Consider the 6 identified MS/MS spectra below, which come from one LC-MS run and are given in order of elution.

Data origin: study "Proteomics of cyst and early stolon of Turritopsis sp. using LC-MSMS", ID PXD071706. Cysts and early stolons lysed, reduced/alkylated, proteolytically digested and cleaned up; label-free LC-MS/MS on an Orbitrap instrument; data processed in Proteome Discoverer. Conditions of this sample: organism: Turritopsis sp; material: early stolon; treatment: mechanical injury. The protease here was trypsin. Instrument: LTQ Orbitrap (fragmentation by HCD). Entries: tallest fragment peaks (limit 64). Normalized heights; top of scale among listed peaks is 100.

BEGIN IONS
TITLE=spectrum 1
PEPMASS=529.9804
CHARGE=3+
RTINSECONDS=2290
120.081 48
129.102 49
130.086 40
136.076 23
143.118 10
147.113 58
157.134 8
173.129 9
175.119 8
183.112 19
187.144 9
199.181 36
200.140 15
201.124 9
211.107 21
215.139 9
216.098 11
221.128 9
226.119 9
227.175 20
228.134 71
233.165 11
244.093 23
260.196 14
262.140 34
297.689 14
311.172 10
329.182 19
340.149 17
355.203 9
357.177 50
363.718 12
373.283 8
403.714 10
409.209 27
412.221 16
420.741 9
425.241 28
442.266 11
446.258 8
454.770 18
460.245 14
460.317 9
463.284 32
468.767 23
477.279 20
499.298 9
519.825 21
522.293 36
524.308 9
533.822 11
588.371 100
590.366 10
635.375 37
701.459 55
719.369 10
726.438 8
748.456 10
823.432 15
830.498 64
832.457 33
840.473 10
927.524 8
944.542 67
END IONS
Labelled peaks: 120.081: b2-NH3^2 | 129.102: y1-H2O | 130.086: y1-NH3 | 147.113: y1 | 262.140: y2 | 297.689: b5-H2O^2 | 355.203: b6-NH3^2 | 363.718: b6^2 | 409.209: y3 | 412.221: b7-NH3^2 | 420.741: b7^2 | 468.767: b8-NH3^2 | 477.279: b8^2 | 499.298: b4 | 522.293: y4 | 524.308: prec-NH3^3 | 533.822: b9^2 | 590.366: b10^2 | 635.375: y5 | 748.456: y6 | 823.432: b7-NH3 | 840.473: b7
Leading candidate: VRDKLNNLILFDK
Confidence: 0.99
Modified residues: none | Cleavages seen: 8 of 12 | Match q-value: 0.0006 | Precursor neutral mass: 1586.919 Da | Order not fixed by the main ion series: V1-K4, L5-N6

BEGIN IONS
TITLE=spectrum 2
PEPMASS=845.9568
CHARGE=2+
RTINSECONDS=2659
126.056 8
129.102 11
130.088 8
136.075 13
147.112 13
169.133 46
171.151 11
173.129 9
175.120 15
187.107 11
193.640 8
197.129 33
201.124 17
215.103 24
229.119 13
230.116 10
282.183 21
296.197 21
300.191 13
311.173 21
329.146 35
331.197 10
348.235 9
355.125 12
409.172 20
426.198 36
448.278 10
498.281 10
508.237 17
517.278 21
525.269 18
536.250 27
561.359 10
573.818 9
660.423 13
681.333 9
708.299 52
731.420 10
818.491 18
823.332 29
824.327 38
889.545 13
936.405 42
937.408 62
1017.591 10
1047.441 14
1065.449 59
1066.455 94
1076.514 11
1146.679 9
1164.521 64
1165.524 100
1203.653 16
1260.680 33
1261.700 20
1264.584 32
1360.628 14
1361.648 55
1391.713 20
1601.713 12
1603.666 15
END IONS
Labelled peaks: 129.102: y1-H2O | 130.088: y1-NH3 | 147.112: y1 | 173.129: a2 | 201.124: b2 | 282.183: b3-H2O | 300.191: b3 | 448.278: y4 | 561.359: y5 | 573.818: y11^2 | 660.423: y6 | 818.491: y8 | 889.545: y9 | 1017.591: y10 | 1203.653: y12 | 1260.680: y13 | 1391.713: y14
Leading candidate: ISVMGGEQAGTVLSTIK
Confidence: 0.99
Modified residues: none | Cleavages seen: 12 of 16 | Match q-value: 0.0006 | Precursor neutral mass: 1689.899 Da | Order not fixed by the main ion series: I1-S2, G10-T11, S14-I16

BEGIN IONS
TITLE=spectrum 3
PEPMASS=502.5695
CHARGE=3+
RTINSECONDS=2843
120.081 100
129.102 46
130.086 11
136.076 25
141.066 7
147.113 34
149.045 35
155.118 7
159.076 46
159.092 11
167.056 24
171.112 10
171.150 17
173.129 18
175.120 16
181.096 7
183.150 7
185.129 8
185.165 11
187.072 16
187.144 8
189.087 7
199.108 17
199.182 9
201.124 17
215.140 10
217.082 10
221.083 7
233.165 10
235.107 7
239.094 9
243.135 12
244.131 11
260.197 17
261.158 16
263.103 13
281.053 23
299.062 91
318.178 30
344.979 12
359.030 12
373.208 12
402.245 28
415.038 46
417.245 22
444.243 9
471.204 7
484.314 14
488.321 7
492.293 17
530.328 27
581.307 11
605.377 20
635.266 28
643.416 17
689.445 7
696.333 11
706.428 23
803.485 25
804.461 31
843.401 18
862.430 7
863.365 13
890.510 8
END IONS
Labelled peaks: 120.081: imm. F | 129.102: y1-H2O | 130.086: y1-NH3 | 147.113: y1 | 159.076: a2 | 187.072: b2 | 373.208: y3 | 444.243: y4 | 471.204: internal-FDHA | 581.307: y5 | 696.333: y6 | 843.401: y7
Leading candidate: DAFDTLFDHAPEK
Confidence: 0.98
Modified residues: none | Cleavages seen: 7 of 12 | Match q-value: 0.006 | Precursor neutral mass: 1504.687 Da | Order not fixed by the main ion series: D1-A2, F3-L6, P11-E12

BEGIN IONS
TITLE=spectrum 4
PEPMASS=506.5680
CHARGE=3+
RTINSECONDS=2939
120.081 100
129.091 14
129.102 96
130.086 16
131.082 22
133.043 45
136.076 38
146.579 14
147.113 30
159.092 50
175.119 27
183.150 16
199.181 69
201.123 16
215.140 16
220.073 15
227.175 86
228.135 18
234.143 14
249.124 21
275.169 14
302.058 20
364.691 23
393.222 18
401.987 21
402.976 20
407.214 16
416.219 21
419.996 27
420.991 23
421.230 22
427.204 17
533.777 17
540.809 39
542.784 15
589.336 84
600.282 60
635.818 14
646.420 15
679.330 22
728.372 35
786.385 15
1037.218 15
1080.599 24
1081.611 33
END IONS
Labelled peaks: 120.081: imm. F | 133.043: a1 | 136.076: imm. Y | 159.092: imm. W | 175.119: y1 | 220.073: a2 | 364.691: y5^2 | 421.230: y6^2 | 533.777: y8-H2O^2 | 542.784: y8^2 | 600.282: y4 | 635.818: y9^2 | 679.330: y10^2 | 728.372: y5
Leading candidate: C[+57.0215]SWQDIKDYFR
Confidence: 0.95
Modified residues: carbamidomethylation on C1 | Cleavages seen: 7 of 10 | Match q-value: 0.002 | Precursor neutral mass: 1516.682 Da | Order not fixed by the main ion series: Q4-D5, D8-F10

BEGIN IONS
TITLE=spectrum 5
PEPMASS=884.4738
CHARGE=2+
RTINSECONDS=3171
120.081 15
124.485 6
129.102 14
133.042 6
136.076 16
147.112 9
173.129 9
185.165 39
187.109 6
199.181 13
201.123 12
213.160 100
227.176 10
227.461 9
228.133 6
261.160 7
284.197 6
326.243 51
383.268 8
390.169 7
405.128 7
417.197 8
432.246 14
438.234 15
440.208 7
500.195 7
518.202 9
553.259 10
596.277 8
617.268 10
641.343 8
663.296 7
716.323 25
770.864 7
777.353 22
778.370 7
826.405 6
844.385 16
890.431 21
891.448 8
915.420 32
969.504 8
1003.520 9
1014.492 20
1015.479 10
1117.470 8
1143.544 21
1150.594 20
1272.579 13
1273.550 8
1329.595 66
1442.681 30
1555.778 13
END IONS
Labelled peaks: 129.102: y1-H2O | 136.076: imm. Y | 147.112: y1 | 185.165: a2 | 199.181: internal-IL-CO | 213.160: b2 | 227.176: internal-IL | 284.197: internal-LIG | 326.243: b3 | 438.234: y4 | 553.259: y5 | 716.323: y6 | 778.370: y14^2 | 826.405: y15-NH3^2 | 844.385: y7 | 915.420: y8 | 1014.492: y9 | 1143.544: y10 | 1272.579: y11 | 1329.595: y12 | 1442.681: y13 | 1555.778: y14
Leading candidate: VILIGEEVAQYDGAYK
Confidence: 0.90
Modified residues: none | Cleavages seen: 12 of 15 | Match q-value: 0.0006 | Precursor neutral mass: 1766.933 Da | Order not fixed by the main ion series: V1-I2, G13-Y15

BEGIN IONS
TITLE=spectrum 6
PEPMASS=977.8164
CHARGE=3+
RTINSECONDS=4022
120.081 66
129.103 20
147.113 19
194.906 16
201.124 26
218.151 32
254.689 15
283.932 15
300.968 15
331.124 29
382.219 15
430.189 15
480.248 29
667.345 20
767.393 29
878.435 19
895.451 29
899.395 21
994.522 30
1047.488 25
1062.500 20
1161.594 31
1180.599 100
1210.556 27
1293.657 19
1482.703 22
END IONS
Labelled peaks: 120.081: imm. F | 129.103: a2 | 147.113: y1 | 201.124: y2-NH3 | 218.151: y2 | 331.124: internal-SQD | 480.248: y4 | 767.393: y7 | 878.435: y8-NH3 | 895.451: y8 | 994.522: y9 | 1062.500: b10 | 1161.594: b11 | 1180.599: y11 | 1293.657: y12
Leading candidate: GVLGYTEDQVVSQDFIGEVQTSVFDAK
Confidence: 0.90
Modified residues: none | Cleavages seen: 10 of 26 | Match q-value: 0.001 | Precursor neutral mass: 2930.427 Da | Order not fixed by the main ion series: G1-V10, S12-F15, G17-E18, T21-V23, F24-D25